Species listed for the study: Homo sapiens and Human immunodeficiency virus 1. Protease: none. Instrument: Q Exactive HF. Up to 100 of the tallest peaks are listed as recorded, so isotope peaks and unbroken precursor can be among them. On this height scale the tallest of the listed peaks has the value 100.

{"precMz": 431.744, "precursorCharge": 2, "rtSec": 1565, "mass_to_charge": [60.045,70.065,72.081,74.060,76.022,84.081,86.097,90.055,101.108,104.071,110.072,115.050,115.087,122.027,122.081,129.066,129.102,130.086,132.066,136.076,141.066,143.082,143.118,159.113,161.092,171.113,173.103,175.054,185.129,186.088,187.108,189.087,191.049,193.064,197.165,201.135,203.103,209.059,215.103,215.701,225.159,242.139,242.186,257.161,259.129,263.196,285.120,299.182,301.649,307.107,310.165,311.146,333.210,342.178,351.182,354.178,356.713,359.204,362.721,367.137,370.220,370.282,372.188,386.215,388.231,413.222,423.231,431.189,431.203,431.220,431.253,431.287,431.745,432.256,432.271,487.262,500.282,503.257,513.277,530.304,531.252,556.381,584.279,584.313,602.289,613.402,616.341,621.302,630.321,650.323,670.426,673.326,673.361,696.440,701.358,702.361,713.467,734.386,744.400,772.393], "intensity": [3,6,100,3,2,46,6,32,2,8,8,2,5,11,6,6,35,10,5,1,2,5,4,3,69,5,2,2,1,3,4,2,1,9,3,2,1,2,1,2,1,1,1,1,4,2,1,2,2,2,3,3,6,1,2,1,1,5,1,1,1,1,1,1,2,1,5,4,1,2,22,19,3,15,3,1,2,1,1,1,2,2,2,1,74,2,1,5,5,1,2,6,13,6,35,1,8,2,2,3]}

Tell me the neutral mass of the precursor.
That works out to 861.473 Da: (m/z − 1.00728) × 2.

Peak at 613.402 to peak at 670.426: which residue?
A residue mass of 57.021, that of glycine (G), matches the observed gap of 57.024.

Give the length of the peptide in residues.
It contains 9 residues.

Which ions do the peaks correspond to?
122.027 -> y1, 193.064 -> y2, 307.107 -> y4, 621.302 -> y7, 734.386 -> y8, 242.186 -> b2, 370.282 -> b3, 556.381 -> b5, 613.402 -> b6, 670.426 -> b7, 175.054 -> y2-H2O, 225.159 -> b2-NH3, 362.721 -> b8-NH3++, 101.108 -> a1, 423.231 -> parent-NH3++, 431.745 -> parent++, 186.088 -> GGA internal, 60.045 -> immonium S, 72.081 -> immonium V, 84.081 -> immonium K-NH3, 86.097 -> immonium L/I

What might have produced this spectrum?
#1 KIKSVGGAC - 0.99